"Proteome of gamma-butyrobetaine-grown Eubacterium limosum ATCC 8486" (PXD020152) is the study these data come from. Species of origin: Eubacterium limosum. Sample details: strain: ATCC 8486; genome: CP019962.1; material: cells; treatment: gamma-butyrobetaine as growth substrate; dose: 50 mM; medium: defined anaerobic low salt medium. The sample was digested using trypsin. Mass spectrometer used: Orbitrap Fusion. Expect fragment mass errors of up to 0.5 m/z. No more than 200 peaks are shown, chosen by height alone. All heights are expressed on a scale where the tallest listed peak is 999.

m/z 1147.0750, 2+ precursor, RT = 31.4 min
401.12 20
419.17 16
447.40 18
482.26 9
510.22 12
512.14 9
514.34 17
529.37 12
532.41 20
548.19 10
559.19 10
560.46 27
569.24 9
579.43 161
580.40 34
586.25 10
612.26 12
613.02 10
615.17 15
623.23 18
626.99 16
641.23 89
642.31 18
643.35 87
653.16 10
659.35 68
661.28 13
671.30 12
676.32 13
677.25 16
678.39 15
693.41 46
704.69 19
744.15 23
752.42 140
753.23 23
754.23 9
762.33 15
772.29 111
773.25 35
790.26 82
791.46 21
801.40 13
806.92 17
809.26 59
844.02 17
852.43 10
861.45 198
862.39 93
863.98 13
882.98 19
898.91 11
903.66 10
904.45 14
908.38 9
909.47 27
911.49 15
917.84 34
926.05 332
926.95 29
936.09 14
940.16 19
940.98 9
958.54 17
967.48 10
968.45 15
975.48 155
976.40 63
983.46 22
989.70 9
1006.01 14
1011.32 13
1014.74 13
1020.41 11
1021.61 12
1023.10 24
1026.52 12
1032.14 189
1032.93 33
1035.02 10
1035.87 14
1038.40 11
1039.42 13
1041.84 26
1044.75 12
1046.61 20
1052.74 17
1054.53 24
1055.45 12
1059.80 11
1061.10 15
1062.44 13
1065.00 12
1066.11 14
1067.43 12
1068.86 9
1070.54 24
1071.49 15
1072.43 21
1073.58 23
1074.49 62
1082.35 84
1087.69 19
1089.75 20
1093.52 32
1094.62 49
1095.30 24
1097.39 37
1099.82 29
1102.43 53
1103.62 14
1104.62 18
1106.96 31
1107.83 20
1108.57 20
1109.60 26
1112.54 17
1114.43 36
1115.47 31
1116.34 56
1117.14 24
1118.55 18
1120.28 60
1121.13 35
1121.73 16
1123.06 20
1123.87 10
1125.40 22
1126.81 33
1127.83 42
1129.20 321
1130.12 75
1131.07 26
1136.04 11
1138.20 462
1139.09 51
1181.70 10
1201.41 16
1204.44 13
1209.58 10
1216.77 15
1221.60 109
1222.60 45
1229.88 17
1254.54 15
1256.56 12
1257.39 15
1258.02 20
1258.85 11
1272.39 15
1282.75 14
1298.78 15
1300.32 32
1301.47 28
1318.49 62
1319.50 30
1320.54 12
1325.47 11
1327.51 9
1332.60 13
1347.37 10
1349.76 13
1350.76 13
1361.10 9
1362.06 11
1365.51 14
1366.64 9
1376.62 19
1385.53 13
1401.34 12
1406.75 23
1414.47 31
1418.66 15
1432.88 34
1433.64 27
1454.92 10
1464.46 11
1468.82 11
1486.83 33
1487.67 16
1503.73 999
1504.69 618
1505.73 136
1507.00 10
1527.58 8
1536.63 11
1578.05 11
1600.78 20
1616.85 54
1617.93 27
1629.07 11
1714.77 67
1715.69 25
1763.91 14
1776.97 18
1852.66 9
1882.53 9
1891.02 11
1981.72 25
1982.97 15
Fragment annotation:
ion	m/z
y5	579.43
y6	693.41
y8	861.45
y9	975.48
y10	1074.49
y11	1221.60
y13	1406.75
y14	1503.73
y14++	752.42
y15	1616.85
y17++	926.05
y18++	983.46
y19++	1032.14
y20++	1082.35
b7	790.26
b10	1072.43
b12	1318.49
b16	1714.77
b6-H2O	659.35
b7-H2O	772.29
b10-H2O	1054.53
precursor-H2O++	1138.20
y5 isotope	580.40
y8 isotope	862.39
y9 isotope	976.40
y11 isotope	1222.60
b12 isotope	1319.50
y14 isotope	1504.69
y15 isotope	1617.93
b16 isotope	1715.69
Proposed sequence: ETPDSFIPGQFVNPANPAVHR
Confidence: 99%
PTMs: none; Formula: C103H153N29O31; Mass error: +2.9 ppm; Explained intensity: 54%; Bond coverage: 13 of 20; Order taken from the database: S5-F6, G9-Q10, P14-A15, P17-R21